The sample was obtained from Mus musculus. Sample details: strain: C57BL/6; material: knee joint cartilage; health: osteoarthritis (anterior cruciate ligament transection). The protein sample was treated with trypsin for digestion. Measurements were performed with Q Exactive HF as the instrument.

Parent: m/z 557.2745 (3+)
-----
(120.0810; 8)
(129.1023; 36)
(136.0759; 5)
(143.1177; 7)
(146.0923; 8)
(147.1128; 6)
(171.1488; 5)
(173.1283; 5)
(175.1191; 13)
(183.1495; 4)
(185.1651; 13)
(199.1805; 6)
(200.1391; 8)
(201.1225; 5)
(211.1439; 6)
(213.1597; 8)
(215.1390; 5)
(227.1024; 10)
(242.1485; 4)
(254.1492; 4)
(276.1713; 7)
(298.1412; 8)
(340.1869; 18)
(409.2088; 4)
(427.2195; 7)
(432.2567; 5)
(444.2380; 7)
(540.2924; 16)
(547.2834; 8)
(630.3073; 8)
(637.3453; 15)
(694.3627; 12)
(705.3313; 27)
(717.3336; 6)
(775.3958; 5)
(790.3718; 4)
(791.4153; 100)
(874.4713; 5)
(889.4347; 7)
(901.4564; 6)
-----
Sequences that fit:
- (+57.02)-AC(+57.02)DTVFKPGPPGNPR - 0.35
- other - 0.65
Observed mass: 1668.802 Da
Marked peaks: 120.0810: Imm-F | 175.1191: y1+ | 540.2924: y5+ | 637.3453: y6+ | 694.3627: y7+ | 791.4153: y8+